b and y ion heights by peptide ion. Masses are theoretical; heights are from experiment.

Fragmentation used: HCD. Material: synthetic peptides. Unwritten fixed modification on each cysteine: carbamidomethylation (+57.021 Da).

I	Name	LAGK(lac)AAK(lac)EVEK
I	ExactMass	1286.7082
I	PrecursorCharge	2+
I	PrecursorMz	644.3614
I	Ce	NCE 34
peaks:
[147.113,37%] y(1)
[185.128,6%] b(2)
[242.150,12%] b(3)
[375.224,1%] y(3)
[442.266,1%] b(4)
[457.253,24%] b(8)^2
[504.266,2%] y(4)
[704.383,1%] y(5)
[775.420,2%] y(6)
[846.457,5%] y(7)
[913.499,100%] b(8)
[1012.567,6%] b(9)
[1103.594,1%] y(9)

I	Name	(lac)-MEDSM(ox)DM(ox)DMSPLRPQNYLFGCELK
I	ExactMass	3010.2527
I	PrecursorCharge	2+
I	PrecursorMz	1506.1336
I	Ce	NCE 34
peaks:
[147.113,66%] y(1)
[260.197,100%] y(2)
[389.239,35%] y(3)
[606.292,62%] y(5)

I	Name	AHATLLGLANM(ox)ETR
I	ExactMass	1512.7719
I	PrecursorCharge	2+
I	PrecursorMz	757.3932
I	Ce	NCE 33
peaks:
[175.119,23%] y(1)
[209.103,100%] b(2)
[280.140,33%] b(3)
[381.188,12%] b(4)
[389.235,6%] b(8)^2
[494.272,16%] b(5)
[850.409,12%] y(7)
[907.430,36%] y(8)
[1020.514,24%] y(9)
[1133.598,10%] y(10)
[1234.646,14%] y(11)
[1305.683,15%] y(12)

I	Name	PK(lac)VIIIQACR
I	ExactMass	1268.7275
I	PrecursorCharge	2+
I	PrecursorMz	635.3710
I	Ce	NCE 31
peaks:
[175.119,18%] y(1)
[298.176,100%] b(2)
[368.752,1%] b(6)^2
[397.245,63%] b(3)
[432.781,1%] b(7)^2
[510.329,23%] b(4)
[534.245,1%] y(4)
[586.845,2%] y(9)^2
[623.413,9%] b(5)
[647.329,1%] y(5)
[736.497,1%] b(6)
[935.592,1%] b(8)

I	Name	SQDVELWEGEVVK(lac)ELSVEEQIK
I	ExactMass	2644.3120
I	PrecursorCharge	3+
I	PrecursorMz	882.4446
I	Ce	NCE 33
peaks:
[147.113,55%] y(1)
[216.098,45%] b(2)
[260.197,40%] y(2)
[331.125,46%] b(3)
[388.255,15%] y(3)
[430.193,17%] b(4)
[517.298,25%] y(4)
[559.236,20%] b(5)
[637.846,14%] y(10)^2
[646.341,55%] y(5)
[672.320,20%] b(6)
[687.380,8%] y(11)^2
[745.409,38%] y(6)
[832.441,100%] y(7)
[858.399,18%] b(7)
[945.525,56%] y(8)
[987.442,19%] b(8)
[1074.568,72%] y(9)
[1173.506,14%] b(10)
[1272.574,12%] b(11)
[1274.684,36%] y(10)
[1279.647,28%] y(21)^2
[1371.643,9%] b(12)
[1373.752,21%] y(11)

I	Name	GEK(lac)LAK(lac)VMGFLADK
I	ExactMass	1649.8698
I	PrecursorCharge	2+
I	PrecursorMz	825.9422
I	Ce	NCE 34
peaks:
[147.113,18%] y(1)
[187.071,12%] b(2)
[262.140,19%] y(2)
[333.177,19%] y(3)
[387.187,100%] b(3)
[446.261,29%] y(4)
[500.271,9%] b(4)
[571.309,10%] b(5)
[593.329,11%] y(5)
[650.351,35%] y(6)
[771.425,6%] b(6)
[781.391,44%] y(7)
[880.460,46%] y(8)
[1080.576,38%] y(9)
[1151.613,53%] y(10)
[1264.697,28%] y(11)

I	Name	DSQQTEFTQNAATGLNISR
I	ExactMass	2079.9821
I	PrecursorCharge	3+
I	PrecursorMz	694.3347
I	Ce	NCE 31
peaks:
[175.119,29%] y(1)
[203.066,11%] b(2)
[262.151,18%] y(2)
[331.125,21%] b(3)
[375.235,16%] y(3)
[451.756,1%] y(9)^2
[459.183,29%] b(4)
[489.278,21%] y(4)
[560.231,8%] b(5)
[602.362,14%] y(5)
[659.383,93%] y(6)
[689.274,4%] b(6)
[760.431,100%] y(7)
[831.468,82%] y(8)
[836.342,5%] b(7)
[902.505,21%] y(9)
[937.390,2%] b(8)
[983.485,3%] y(18)^2
[1016.548,30%] y(10)
[1065.448,5%] b(9)
[1144.607,4%] y(11)
[1245.655,3%] y(12)

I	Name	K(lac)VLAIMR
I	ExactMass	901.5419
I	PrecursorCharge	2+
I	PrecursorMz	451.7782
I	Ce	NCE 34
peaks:
[175.119,21%] y(1)
[300.192,11%] b(2)
[306.159,5%] y(2)
[413.276,5%] b(3)
[419.243,7%] y(3)
[490.281,25%] y(4)
[603.365,100%] y(5)
[702.433,28%] y(6)

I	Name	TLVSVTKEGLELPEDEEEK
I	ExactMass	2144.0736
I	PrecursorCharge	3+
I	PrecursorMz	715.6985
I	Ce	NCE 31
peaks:
[147.113,20%] y(1)
[215.139,100%] b(2)
[314.207,7%] b(3)
[438.185,42%] y(7)^2
[458.261,4%] b(9)^2
[494.727,3%] y(8)^2
[534.241,6%] y(4)
[601.356,1%] b(6)
[615.790,4%] y(10)^2
[649.268,4%] y(5)
[772.870,5%] y(13)^2
[778.310,6%] y(6)
[823.394,16%] y(14)^2
[872.928,13%] y(15)^2
[875.363,47%] y(7)
[916.444,8%] y(16)^2
[935.470,7%] b(17)^2
[965.978,5%] y(17)^2
[988.447,6%] y(8)
[1117.490,6%] y(9)
[1157.641,4%] b(11)
[1270.725,1%] b(12)
[1287.595,5%] y(11)
[1416.638,8%] y(12)

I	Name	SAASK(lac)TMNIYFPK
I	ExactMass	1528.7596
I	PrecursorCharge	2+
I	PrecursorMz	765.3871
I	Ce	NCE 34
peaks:
[147.113,26%] y(1)
[159.076,67%] b(2)
[230.114,24%] b(3)
[244.166,100%] y(2)
[317.146,8%] b(4)
[391.234,49%] y(3)
[554.297,26%] y(4)
[607.318,3%] y(9)^2
[618.309,2%] b(6)
[667.381,7%] y(5)
[749.350,9%] b(7)
[781.424,17%] y(6)
[912.465,32%] y(7)
[976.477,5%] b(9)
[1013.512,64%] y(8)
[1213.629,18%] y(9)
[1300.661,14%] y(10)
[1371.698,7%] y(11)